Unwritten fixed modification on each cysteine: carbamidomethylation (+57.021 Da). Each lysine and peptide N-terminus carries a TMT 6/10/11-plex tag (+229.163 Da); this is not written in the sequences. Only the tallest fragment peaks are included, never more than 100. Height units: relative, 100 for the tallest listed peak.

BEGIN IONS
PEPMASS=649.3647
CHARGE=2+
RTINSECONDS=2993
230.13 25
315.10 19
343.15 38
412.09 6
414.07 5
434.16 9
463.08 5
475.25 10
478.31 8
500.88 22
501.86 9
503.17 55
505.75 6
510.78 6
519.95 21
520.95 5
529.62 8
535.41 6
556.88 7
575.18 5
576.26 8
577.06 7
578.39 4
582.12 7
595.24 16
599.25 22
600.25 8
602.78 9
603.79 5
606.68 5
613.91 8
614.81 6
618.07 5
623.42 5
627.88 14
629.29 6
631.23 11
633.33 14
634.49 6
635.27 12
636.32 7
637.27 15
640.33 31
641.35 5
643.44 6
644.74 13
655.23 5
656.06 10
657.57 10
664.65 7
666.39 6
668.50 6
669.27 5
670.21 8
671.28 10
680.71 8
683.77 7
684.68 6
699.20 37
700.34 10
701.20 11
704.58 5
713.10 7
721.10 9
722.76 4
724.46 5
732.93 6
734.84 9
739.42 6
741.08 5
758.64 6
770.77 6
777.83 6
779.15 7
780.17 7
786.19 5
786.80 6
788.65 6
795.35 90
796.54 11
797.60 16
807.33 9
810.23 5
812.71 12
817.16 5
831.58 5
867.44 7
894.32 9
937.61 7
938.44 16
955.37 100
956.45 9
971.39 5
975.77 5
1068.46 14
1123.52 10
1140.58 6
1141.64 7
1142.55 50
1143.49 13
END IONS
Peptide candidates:
1. LCPVPAAGGAR (0.99)
Modifications: only the fixed ones | Backbone bonds with an ion: 7 of 10 | Source protein: KN motif and ankyrin repeat domain-containing protein 3 (KANK3, Q6NY19) | Location: 18-28 | Measured neutral mass: 1296.715 Da | Order not fixed by the main ion series: P5-A6, G8-A10
Peak identities:
- a1, 315.10
- b1, 343.15
- a2, 475.25
- y10²⁺, 478.31
- b2, 503.17
- y7, 599.25
- b3, 600.25
- precursor-H2O²⁺, 640.33
- a4, 671.28
- b4, 699.20
- b4 M+1, 700.34
- y9, 795.35
- y9 M+1, 796.54
- b6, 867.44
- b7, 938.44
- y10, 955.37
- y10 M+1, 956.45
- b10, 1123.52

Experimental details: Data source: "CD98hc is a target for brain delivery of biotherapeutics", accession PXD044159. Organism of origin: Homo sapiens. The enzyme used for digestion was trypsin. Setup: Orbitrap Fusion, CID. Fragments were measured at unit resolution, so match them within 0.5 m/z.